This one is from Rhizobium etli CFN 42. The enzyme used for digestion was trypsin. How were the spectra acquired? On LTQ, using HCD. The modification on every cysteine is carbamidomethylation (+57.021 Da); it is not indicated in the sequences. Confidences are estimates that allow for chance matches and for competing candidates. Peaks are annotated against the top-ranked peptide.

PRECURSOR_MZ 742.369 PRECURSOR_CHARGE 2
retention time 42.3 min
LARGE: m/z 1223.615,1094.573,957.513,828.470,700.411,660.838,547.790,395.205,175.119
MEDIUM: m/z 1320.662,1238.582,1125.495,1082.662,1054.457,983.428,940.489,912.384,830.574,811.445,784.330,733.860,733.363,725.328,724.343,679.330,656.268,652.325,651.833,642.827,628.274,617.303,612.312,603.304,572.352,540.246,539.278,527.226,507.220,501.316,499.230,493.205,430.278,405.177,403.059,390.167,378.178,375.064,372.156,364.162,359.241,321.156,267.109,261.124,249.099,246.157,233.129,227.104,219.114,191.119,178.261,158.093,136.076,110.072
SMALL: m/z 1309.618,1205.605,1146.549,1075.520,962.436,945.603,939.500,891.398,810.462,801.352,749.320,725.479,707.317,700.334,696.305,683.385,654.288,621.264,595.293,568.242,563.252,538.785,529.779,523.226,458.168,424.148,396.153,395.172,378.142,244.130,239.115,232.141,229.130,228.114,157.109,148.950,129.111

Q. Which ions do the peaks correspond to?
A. y1+ at 175.119 | y2+ at 246.157 | y3+ at 359.241 | y4+ at 430.278 | y5+ at 501.316 | y6+ at 572.352 | y7+ at 700.411 | y8+ at 828.470 | y9+ at 957.513 | y10+ at 1094.573 | y10++ at 547.790 | y11+ at 1223.615 | y11++ at 612.312 | y12+ at 1320.662 | y12++ at 660.838 | b2+ at 261.124 | b3+ at 390.167 | b4+ at 527.226 | b5+ at 656.268 | b6+ at 784.330 | b7+ at 912.384 | b8+ at 983.428 | b9+ at 1054.457 | b10+ at 1125.495 | b10++ at 563.252 | b11+ at 1238.582 | b12+ at 1309.618 | y1-H2O+ at 157.109 | y1-NH3+ at 158.093 | y2-NH3+ at 229.130 | y7-NH3+ at 683.385 | y8-NH3+ at 811.445 | y9-H2O+ at 939.500 | y9-NH3+ at 940.489 | y10-H2O++ at 538.785 | y10-NH3++ at 539.278 | y11-H2O+ at 1205.605 | y11-H2O++ at 603.304 | y12-H2O++ at 651.833 | y12-NH3++ at 652.325 | b3-H2O+ at 372.156 | a2+ at 233.129 | a4+ at 499.230 | a5+ at 628.274 | precursor-H2O++ at 733.363 | precursor-NH3++ at 733.860 | internal PE at 227.104 | internal EH-CO at 239.115 | internal EH-H2O at 249.099 | internal EH at 267.109 | internal PEH at 364.162 | internal EHE-H2O at 378.142 | internal EHE at 396.153 | internal PEHE at 493.205 | internal HEQQ at 523.226 | internal PEHEQ at 621.264 | internal PEHEQQ at 749.320 | imm H at 110.072 | imm Y at 136.076

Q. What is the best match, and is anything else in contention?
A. YPEHEQQAAAIAR
Chance of being right: 99%

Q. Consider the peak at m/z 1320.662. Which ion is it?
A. The peak at m/z 1320.662 is assigned to y12+, which represents the last 12 residues (PEHEQQAAAIAR), charge 1+.